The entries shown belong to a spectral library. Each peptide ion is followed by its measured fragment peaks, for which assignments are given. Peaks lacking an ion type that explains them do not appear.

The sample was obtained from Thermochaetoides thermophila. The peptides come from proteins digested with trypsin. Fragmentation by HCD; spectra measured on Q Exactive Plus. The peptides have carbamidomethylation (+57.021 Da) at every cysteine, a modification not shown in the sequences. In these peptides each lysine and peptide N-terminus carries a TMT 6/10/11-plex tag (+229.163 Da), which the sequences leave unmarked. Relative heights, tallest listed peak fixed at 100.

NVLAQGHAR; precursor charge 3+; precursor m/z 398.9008
101.071 [1] (imm Q)
110.071 [12] (imm H)
112.087 [1] (imm R-NH3)
158.092 [2] (y1-NH3)
167.092 [3] (GH-CO internal)
175.118 [15] (y1)
192.111 [6] (y3++)
195.087 [8] (GH internal)
200.103 [1] (AQ internal)
209.103 [2] (HA internal)
220.621 [4] (y4++)
229.129 [2] (y2-NH3)
230.170 [7] (intact tag)
246.155 [10] (y2)
266.124 [3] (GHA internal)
276.136 [7] (y5-NH3++)
316.217 [4] (a1)
323.146 [2] (QGH internal)
344.212 [56] (b1)
366.188 [5] (y3-NH3)
383.214 [7] (y3)
394.182 [4] (AQGH internal)
415.285 [32] (a2)
423.208 [4] (y4-NH3)
440.235 [35] (y4)
443.280 [100] (b2)
528.369 [3] (a3)
551.267 [18] (y5-NH3)
556.364 [37] (b3)
568.294 [23] (y5)
599.408 [1] (a4)
622.304 [10] (y6-NH3)
627.402 [16] (b4)
639.331 [29] (y6)
752.416 [2] (y7)
755.459 [1] (b5)
812.479 [1] (b6)
How sure: very strong, 99%

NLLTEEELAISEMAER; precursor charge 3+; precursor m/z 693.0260
102.055 [14] (imm E)
157.133 [6] (LA-CO internal)
175.119 [18] (y1)
185.128 [4] (LA internal)
213.087 [3] (TE-H2O internal)
215.139 [2] (LT internal)
217.081 [3] (SE internal)
231.097 [7] (TE internal)
241.081 [9] (EE-H2O internal)
259.092 [21] (EE internal)
287.134 [3] (y2-NH3)
304.161 [5] (y2)
344.212 [6] (b1)
348.122 [3] (SEM internal)
358.171 [4] (y3-NH3)
360.139 [6] (TEE internal)
370.123 [4] (EEE-H2O internal)
375.198 [8] (y3)
388.134 [4] (EEE internal)
419.158 [3] (SEMA internal)
429.301 [3] (a2)
457.296 [21] (b2)
506.238 [22] (y4)
570.380 [47] (b3)
617.270 [3] (y5-H2O)
635.281 [24] (y5)
653.417 [14] (b4-H2O)
671.428 [36] (b4)
704.303 [3] (y6-H2O)
705.289 [2] (y6-NH3)
722.313 [100] (y6)
772.476 [4] (a5)
782.459 [6] (b5-H2O)
800.470 [54] (b5)
817.387 [3] (y7-H2O)
835.397 [72] (y7)
888.423 [3] (y8-H2O)
901.518 [4] (a6)
906.433 [70] (y8)
929.513 [48] (b6)
1019.518 [17] (y9)
1030.561 [7] (a7)
1040.543 [4] (b7-H2O)
1058.555 [98] (b7)
1148.560 [5] (y10)
1171.638 [9] (b8)
1242.678 [10] (b9)
How sure: very strong, 99%

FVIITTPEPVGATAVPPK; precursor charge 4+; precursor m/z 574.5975
169.133 [7] (PV-CO internal)
197.128 [8] (PV internal)
199.107 [3] (TP internal)
227.102 [10] (PE internal)
230.170 [4] (intact tag)
237.167 [9] (y2++)
254.149 [6] (PVG internal)
285.693 [58] (y3++)
324.155 [3] (PEP internal)
325.186 [7] (PVGA internal)
376.275 [36] (y1)
377.238 [4] (b1)
423.222 [6] (PEPV internal)
426.233 [3] (PVGAT internal)
473.327 [56] (y2)
476.306 [19] (b2)
497.271 [7] (PVGATA internal)
551.281 [5] (PEPVGA internal)
552.368 [3] (y3-H2O)
570.380 [100] (y3)
589.390 [48] (b3)
669.449 [6] (y4)
702.474 [29] (b4)
785.511 [21] (b5-H2O)
803.522 [16] (b5)
841.532 [2] (y6)
886.559 [18] (b6-H2O)
904.570 [20] (b6)
1130.664 [20] (b8)
How sure: very strong, 99%

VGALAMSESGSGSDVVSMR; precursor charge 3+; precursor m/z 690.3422
102.055 [11] (imm E)
104.053 [28] (imm M)
175.118 [13] (y1)
217.081 [12] (SE internal)
230.170 [17] (intact tag)
393.189 [11] (y3)
457.296 [16] (b3)
492.259 [17] (y4)
570.378 [34] (b4)
591.327 [17] (y5)
641.417 [100] (b5)
706.353 [8] (y6)
772.455 [45] (b6)
793.381 [13] (y7)
841.479 [18] (b7-H2O)
850.402 [34] (y8)
859.490 [20] (b7)
937.440 [29] (y9)
976.442 [9] (y10-H2O)
988.533 [17] (b8)
994.462 [39] (y10)
1081.489 [39] (y11)
1210.537 [8] (y12)
1279.544 [8] (y13-H2O)
1297.566 [9] (y13)
How sure: very strong, 99%

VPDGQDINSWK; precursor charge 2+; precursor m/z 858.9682
213.086 [2] (PD internal)
230.170 [94] (intact tag)
301.243 [68] (a1)
329.238 [100] (b1)
376.274 [31] (y1)
398.166 [4] (PDGQ internal)
513.192 [9] (PDGQD internal)
541.317 [38] (b3)
562.354 [20] (y2)
598.339 [3] (b4)
626.279 [3] (PDGQDI internal)
649.386 [21] (y3)
686.346 [2] (y10-NH3++)
694.852 [15] (y10++)
726.397 [4] (b5)
746.407 [2] (y4-NH3)
763.429 [27] (y4)
841.423 [23] (b6)
849.962 [7] (p-H2O++)
850.460 [14] (p-NH3++)
876.512 [29] (y5)
954.507 [5] (b7)
991.540 [11] (y6)
1068.551 [5] (b8)
1119.601 [3] (y7)
1155.583 [4] (b9)
1159.600 [3] (y8-NH3)
1176.619 [36] (y8)
1291.648 [4] (y9)
1341.660 [3] (b10)
1370.694 [4] (y10-H2O)
1371.678 [8] (y10-NH3)
1388.698 [87] (y10)
How sure: very strong, 99%